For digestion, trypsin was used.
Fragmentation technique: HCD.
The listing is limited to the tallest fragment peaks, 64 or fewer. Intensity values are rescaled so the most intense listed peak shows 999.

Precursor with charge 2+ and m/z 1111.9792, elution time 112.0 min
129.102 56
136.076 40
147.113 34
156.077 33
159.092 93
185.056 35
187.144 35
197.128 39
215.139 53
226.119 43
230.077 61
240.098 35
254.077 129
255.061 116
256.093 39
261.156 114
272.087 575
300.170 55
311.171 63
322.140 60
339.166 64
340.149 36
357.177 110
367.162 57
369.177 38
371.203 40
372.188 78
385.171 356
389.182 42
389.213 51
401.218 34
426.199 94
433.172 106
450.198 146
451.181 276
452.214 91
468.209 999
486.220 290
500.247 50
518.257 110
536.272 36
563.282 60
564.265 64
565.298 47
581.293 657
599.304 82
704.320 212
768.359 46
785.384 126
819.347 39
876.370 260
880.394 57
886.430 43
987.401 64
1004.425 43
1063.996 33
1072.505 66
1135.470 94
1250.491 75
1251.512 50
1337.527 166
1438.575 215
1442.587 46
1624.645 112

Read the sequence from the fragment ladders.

The uncharged mass of the precursor at m/z 1111.9792 (2+) is 2221.944 Da.

Stepping through the y ions from the C-terminus, beginning from water plus a proton (19.018):
y1 147.113: +128.095 = K
y2 261.156: +114.043 = N
y3 389.213: +128.057 = Q
y4 518.257: +129.044 = E
y ion 704.320: +186.063 = a gap consistent with W, or A + D, or E + G
y ion 819.347: +115.027 = D
y ion 876.370: +57.023 = G
y ion 1004.425: +128.055 = Q
y ion 1135.470: +131.045 = M
y ion 1250.491: +115.021 = D
y ion 1337.527: +87.036 = S
y ion 1438.575: +101.048 = T
y ion 1624.645: +186.070 = W
From the last y ion to the whole peptide (MH+): 598.31 = an unread stretch

b ions in order from the N-terminus, measured from a proton (1.007):
b ion 272.087: +271.080 = an unread stretch
b ion 385.171: +113.084 = L/I
b ion 486.220: +101.049 = T
b ion 599.304: +113.084 = L/I
b ion 785.384: +186.080 = W
b ion 886.430: +101.046 = T

Result: <gap 271.080>LTLWTSDMQGD<gap 186.063>EQNK, incomplete where a mass is shown. Any L could be I.

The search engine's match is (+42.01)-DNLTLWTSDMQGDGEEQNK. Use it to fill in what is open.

271.080: (+42.01)-DN, 271.080 by calculation
186.063: GE, 186.064 by calculation
The whole peptide comes to 2221.943 Da, against 2221.944 measured.

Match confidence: 99%
Fragment ions: {"y1-H2O": 129.102, "y1": 147.113, "imm W": 159.092, "internal-LT-CO": 187.144, "internal-LT-H2O": 197.128, "internal-LT": 215.139, "internal-GDG": 230.077, "b2-H2O": 254.077, "b2-NH3": 255.061, "y2": 261.156, "b2": 272.087, "internal-LW": 300.170, "a3": 357.177, "b3-H2O": 367.162, "y3-H2O": 371.203, "y3-NH3": 372.188, "b3": 385.171, "y3": 389.213, "internal-TLW": 401.218, "b4-H2O": 468.209, "b4": 486.220, "y4-H2O": 500.247, "y4": 518.257, "b5-H2O": 581.293, "b5": 599.304, "y6": 704.320, "b6-NH3": 768.359, "b6": 785.384, "y7": 819.347, "y8": 876.370, "b7": 886.430, "y9-NH3": 987.401, "y9": 1004.425, "y10": 1135.470, "y11": 1250.491, "y12": 1337.527, "y13": 1438.575, "y14": 1624.645}